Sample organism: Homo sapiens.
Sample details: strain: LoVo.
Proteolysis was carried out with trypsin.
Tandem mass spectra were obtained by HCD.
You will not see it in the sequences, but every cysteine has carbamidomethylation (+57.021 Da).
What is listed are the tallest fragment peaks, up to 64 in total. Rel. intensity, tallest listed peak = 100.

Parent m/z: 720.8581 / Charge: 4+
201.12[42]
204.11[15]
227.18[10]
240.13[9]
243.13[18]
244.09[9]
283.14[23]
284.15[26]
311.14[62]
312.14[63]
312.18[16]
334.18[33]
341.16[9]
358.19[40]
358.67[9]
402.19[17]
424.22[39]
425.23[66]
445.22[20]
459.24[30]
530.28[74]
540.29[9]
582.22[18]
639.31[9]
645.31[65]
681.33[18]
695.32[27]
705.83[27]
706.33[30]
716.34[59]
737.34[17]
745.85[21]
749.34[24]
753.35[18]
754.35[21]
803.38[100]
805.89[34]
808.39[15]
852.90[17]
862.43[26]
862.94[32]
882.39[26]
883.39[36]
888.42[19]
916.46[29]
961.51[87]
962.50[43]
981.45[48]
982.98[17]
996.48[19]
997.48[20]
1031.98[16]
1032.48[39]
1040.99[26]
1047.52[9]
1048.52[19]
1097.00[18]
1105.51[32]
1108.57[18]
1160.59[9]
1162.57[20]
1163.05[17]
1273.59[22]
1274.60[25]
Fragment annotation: y(2) at 312.18 | y(3) at 459.24 | y(4) at 530.28 | y(5) at 645.31 | y(6) at 716.34 | y(6) 2+ at 358.67 | y(7) at 803.38 | y(7) 2+ at 402.19 | y(8) at 916.46 | y(12) at 1273.59 | y(13) 2+ at 705.83 | y(14) 2+ at 749.34 | y(15) 2+ at 805.89 | y(16) 2+ at 862.43 | y(19) 2+ at 1040.99 | y(20) 2+ at 1105.51 | y(20) 3+ at 737.34 | b(2) at 358.19 | b(3) at 445.22 | b(17) 2+ at 982.98 | y(19)-H2O 2+ at 1031.98 | y(19)-NH3 2+ at 1032.48 | y(20)-NH3 2+ at 1097.00 | b(2)-NH3 at 341.16 | b(4)-H2O at 540.29 | int(SL) at 201.12 | int(LL) at 227.18 | int(LE) at 243.13 | int(EN) at 244.09 | y(13) 2+ isotope at 706.33 | y(16) 2+ isotope at 862.94 | y(12) isotope at 1274.60
Candidate peptides:
* (+43.01)-WKSLLENDQLLSHGGQDLSADAFHR, 0.99
Mods: carbamylation on the N-terminus | Molecular formula: C125H190N38O41 | Precursor mass error: +2.9 ppm | Explained intensity: 51% | Bonds covered: 16 of 24 | Protein: Tuftelin-interacting protein 11 (TFIP11, Q9UBB9) | Position in protein: 455-479 | Species: Homo sapiens | Order not shown by the fragments: W1-K2, N7-Q9, G14-D17, H24-R25